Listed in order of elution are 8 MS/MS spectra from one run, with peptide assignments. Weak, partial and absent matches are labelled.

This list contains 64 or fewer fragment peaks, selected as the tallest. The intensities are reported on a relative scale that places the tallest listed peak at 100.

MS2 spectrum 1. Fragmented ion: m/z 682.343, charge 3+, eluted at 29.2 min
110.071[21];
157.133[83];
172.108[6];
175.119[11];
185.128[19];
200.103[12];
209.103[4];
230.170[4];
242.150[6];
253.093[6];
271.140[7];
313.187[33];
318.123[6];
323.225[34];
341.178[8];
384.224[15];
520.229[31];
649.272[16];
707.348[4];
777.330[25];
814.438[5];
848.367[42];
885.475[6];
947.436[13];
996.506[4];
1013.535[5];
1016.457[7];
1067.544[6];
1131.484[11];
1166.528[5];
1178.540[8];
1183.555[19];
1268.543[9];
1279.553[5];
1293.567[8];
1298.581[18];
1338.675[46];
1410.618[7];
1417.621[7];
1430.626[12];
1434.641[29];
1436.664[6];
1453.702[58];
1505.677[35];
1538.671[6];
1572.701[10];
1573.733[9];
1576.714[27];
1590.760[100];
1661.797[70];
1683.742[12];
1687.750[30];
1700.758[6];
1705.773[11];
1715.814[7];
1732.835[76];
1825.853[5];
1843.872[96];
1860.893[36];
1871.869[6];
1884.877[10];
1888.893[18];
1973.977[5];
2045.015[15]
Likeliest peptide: [+304.2071]-AIQAAHDSVAQEGQC[+57.0215]R (highly likely)
Monoisotopic mass: 2044.0081 Da | Backbone bonds with an ion: 6 of 15 | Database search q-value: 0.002 | Protein match: Ubiquitin carboxyl-terminal hydrolase isozyme L1 (Uchl1, Q00981) | Organism: Rattus norvegicus | Neutral mass: 2044.007 Da | Termini: one end was not made by the enzyme
Marked peaks:
110.071  immonium H
175.119  y1
318.123  y2-NH3
520.229  y4
649.272  y5
777.330  y6
848.367  y7
947.436  y8
1016.457  y9-H2O
1131.484  y10-H2O
1268.543  y11-H2O
1410.618  y13-H2O
1538.671  y14-H2O
2045.015  parent

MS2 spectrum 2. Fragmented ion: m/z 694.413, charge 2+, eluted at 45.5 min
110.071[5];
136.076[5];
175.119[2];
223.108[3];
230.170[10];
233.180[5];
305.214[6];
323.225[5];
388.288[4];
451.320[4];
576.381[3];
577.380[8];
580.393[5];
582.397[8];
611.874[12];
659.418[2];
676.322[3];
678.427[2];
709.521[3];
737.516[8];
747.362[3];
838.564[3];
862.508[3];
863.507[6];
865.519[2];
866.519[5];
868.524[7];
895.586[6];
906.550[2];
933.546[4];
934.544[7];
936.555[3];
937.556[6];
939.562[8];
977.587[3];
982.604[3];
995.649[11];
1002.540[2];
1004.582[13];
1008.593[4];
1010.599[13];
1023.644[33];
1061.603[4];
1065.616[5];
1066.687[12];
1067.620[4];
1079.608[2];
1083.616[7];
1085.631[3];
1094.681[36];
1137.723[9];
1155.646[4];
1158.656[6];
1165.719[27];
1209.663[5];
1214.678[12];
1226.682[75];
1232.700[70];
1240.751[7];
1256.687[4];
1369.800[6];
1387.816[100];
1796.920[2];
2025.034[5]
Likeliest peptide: [+304.2071]-K[+304.2071]TGQAAGF (almost certain)
Monoisotopic mass: 1386.8116 Da | Backbone bonds with an ion: 7 of 7 | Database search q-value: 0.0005 | Neutral mass: 1386.811 Da | Termini: one end was not made by the enzyme
Marked peaks:
223.108  y2
305.214  cleaved tag
611.874  b7++
709.521  a1
737.516  b1
838.564  b2
895.586  b3
995.649  a4
1023.644  b4
1066.687  a5
1094.681  b5
1137.723  a6
1165.719  b6
1387.816  parent

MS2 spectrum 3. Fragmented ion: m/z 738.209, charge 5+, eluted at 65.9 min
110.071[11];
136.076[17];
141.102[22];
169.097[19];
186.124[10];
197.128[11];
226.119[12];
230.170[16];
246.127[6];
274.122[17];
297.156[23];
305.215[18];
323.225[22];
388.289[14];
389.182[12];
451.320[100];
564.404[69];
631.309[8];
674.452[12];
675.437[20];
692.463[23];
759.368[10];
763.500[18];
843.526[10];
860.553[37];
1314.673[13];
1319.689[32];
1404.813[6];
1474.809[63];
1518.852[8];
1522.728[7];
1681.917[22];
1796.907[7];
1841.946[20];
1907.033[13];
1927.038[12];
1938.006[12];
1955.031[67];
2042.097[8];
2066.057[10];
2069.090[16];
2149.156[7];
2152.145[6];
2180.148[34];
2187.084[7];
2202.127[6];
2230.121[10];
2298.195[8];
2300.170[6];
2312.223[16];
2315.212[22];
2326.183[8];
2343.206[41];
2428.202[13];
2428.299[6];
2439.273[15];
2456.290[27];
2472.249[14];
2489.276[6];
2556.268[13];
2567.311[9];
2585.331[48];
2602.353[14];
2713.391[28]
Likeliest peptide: [+304.2071]-LC[+57.0215]YNSNHESLK[+304.2071]PQYLEQLPAQLK[+304.2071] as its M+1 isotope (almost certain)
Monoisotopic mass: 3685.0119 Da | Backbone bonds with an ion: 12 of 22 | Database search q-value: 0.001 | Protein match: Glutathione S-transferase Mu 5 (Gstm5, Q9Z1B2) | Organism: Rattus norvegicus | Neutral mass: 3686.009 Da (M+1 peak)
Marked peaks:
110.071  immonium H
136.076  immonium Y
141.102  int. PA-CO
169.097  int. PA
226.119  int. PQ
297.156  int. PAQ
305.215  cleaved tag
389.182  int. PQY
451.320  y1
564.404  y2
631.309  int. PQYLE
674.452  y3-H2O
675.437  y3-NH3
692.463  y3
759.368  int. PQYLEQ
763.500  y4
843.526  y5-NH3
860.553  y5
1522.728  b10
1927.038  a11
1938.006  b11-NH3
1955.031  b11
2152.145  a13
2180.148  b13
2315.212  a14
2326.183  b14-NH3
2343.206  b14
2428.299  a15
2439.273  b15-NH3
2456.290  b15
2567.311  b16-H2O
2585.331  b16
2713.391  b17

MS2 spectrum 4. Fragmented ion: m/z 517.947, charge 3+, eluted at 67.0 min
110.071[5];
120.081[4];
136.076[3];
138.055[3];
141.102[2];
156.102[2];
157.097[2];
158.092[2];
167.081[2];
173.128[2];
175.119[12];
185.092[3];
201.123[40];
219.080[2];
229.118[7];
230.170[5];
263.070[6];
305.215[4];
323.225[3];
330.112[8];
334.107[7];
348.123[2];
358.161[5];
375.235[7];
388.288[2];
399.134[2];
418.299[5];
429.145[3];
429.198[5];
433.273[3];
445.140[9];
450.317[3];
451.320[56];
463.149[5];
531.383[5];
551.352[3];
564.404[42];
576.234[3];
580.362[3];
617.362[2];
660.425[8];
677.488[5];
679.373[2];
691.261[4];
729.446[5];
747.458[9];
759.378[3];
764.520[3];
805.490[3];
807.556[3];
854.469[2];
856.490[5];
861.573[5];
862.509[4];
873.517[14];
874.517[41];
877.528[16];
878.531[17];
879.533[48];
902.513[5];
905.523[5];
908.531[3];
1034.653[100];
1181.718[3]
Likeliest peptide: DIEAM[+15.9949]DPSILK[+304.2071] (almost certain)
Monoisotopic mass: 1550.8187 Da | Backbone bonds with an ion: 9 of 10 | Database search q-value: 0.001 | Neutral mass: 1550.819 Da
Marked peaks:
201.123  a2
229.118  b2
305.215  cleaved tag
330.112  int. EAM[+15.9949]-H2O
334.107  int. AM[+15.9949]D
348.123  int. EAM[+15.9949]
358.161  b3
429.198  b4
451.320  y1
463.149  int. EAM[+15.9949]D
564.404  y2
576.234  b5
677.488  y3
691.261  b6
764.520  y4
861.573  y5

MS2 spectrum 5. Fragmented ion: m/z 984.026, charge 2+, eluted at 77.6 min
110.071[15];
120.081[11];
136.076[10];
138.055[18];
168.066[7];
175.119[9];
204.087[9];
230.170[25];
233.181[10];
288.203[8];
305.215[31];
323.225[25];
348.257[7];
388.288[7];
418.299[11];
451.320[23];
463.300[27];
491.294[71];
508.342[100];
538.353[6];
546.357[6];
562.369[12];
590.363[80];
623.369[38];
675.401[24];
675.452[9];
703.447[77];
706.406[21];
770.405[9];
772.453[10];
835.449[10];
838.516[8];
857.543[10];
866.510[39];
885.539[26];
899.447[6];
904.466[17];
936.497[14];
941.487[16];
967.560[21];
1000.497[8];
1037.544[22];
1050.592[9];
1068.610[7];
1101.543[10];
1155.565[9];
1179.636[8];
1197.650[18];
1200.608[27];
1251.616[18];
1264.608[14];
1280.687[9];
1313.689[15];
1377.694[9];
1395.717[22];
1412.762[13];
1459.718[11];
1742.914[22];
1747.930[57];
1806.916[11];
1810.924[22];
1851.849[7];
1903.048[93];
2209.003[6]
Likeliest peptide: [+304.2071]-WVIYTTEM[+15.9949]N[+0.9840]GK[+304.2071] (almost certain)
Monoisotopic mass: 1966.0367 Da | Backbone bonds with an ion: 10 of 10 | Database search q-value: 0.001 | Neutral mass: 1966.037 Da
Marked peaks:
136.076  immonium Y
305.215  cleaved tag
451.320  y1
463.300  a1
491.294  b1
508.342  y2
562.369  a2
590.363  b2
623.369  y3
675.452  a3
703.447  b3
706.406  y4-CH4SO
770.405  y4
835.449  y5-CH4SO
838.516  a4
866.510  b4
899.447  y5
936.497  y6-CH4SO
967.560  b5
1000.497  y6
1037.544  y7-CH4SO
1050.592  b6-H2O
1068.610  b6
1101.543  y7
1179.636  b7-H2O
1197.650  b7
1200.608  y8-CH4SO
1264.608  y8
1280.687  b8-CH4SO
1313.689  y9-CH4SO
1377.694  y9
1395.717  b9-CH4SO
1412.762  y10-CH4SO
1459.718  b9

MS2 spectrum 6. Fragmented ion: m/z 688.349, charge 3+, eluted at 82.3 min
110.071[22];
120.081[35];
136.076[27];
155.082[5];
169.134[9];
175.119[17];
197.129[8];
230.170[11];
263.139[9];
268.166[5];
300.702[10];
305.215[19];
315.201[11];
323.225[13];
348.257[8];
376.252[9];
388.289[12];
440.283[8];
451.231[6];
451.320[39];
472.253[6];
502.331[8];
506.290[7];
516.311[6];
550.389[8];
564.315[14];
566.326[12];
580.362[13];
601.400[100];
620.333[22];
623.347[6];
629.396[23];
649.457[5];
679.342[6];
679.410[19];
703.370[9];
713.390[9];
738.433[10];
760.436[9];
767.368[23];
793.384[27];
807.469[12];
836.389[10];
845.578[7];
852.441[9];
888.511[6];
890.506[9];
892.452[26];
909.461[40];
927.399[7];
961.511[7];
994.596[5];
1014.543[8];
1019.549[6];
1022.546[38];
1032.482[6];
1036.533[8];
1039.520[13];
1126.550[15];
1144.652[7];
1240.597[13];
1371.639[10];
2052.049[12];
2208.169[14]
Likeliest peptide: [+304.2071]-SNNM[+15.9949]C[+57.0215]IIGGFTQMIR as its M+1 isotope (almost certain)
Monoisotopic mass: 2061.0130 Da | Backbone bonds with an ion: 8 of 14 | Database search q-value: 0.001 | Protein match: Mitochondrial adenyl nucleotide antiporter SLC25A25 (Slc25a25, Q8K3P6) | Organism: Rattus norvegicus | Neutral mass: 2062.025 Da (M+1 peak)
Marked peaks:
120.081  immonium F
175.119  y1
305.215  cleaved tag
506.290  b2
620.333  b3
703.370  b4-CH4SO
767.368  b4
852.441  y7
909.461  y8
927.399  b5
1022.546  y9

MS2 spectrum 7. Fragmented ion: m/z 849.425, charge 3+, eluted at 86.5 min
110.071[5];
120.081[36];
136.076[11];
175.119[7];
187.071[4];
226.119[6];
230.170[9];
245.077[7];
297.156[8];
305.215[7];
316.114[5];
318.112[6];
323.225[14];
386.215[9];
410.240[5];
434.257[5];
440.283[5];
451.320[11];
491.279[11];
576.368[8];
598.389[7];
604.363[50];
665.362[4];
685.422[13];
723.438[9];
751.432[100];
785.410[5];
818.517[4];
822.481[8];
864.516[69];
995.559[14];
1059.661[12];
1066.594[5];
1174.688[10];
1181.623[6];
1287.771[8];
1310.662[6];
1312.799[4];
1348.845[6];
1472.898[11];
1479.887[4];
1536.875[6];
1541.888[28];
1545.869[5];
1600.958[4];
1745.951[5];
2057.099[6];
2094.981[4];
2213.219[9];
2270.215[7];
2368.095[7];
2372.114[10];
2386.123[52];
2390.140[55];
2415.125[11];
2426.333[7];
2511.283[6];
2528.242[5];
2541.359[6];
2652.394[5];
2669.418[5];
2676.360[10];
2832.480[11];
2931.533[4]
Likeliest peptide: not identified
Neutral mass: 2545.253 Da

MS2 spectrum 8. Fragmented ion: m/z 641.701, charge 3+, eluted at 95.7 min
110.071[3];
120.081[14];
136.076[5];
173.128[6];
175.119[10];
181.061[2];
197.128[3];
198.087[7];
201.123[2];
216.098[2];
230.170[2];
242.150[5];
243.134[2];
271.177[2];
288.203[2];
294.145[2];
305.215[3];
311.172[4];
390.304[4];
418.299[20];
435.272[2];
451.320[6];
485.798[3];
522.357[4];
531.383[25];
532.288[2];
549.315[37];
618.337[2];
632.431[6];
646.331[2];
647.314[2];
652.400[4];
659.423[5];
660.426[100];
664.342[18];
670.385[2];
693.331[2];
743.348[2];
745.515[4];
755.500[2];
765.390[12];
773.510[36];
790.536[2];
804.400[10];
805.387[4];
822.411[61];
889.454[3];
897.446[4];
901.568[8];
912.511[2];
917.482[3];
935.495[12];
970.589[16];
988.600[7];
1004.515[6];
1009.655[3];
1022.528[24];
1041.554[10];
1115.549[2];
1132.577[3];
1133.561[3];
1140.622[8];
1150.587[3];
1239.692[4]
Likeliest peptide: [+304.2071]-LLELQSIGTN[+0.9840]NFLR (almost certain)
Monoisotopic mass: 1922.0798 Da | Backbone bonds with an ion: 13 of 13 | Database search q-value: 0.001 | Protein match: Mitochondrial proton/calcium exchanger protein (Letm1, Q5XIN6) | Organism: Rattus norvegicus | Neutral mass: 1922.081 Da
Marked peaks:
120.081  immonium F
173.128  int. SI-CO
175.119  y1
198.087  int. QS-H2O
201.123  int. SI
216.098  int. QS
242.150  int. LQ
243.134  int. LE
271.177  y2-NH3
288.203  y2
305.215  cleaved tag
390.304  a1
418.299  b1
435.272  y3
531.383  b2
532.288  y4-NH3
549.315  y4
632.431  a3
647.314  y5-NH3
660.426  b3
664.342  y5
745.515  a4
755.500  b4-H2O
765.390  y6
773.510  b4
804.400  y7-H2O
805.387  y7-NH3
822.411  y7
901.568  b5
917.482  y8-H2O
935.495  y8
970.589  b6-H2O
988.600  b6
1004.515  y9-H2O
1022.528  y9
1132.577  y10-H2O
1133.561  y10-NH3
1150.587  y10

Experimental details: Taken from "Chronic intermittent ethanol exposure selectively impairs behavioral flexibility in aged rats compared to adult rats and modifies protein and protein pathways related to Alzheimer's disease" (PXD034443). Species of origin: Rattus norvegicus. Recorded for this sample: material: hippocampus; time: young adult (8 weeks old at start); tmt mix: ethanol gavage and water gavage rats; fraction: 10. The protease used was trypsin. Which instrument? Q Exactive HF.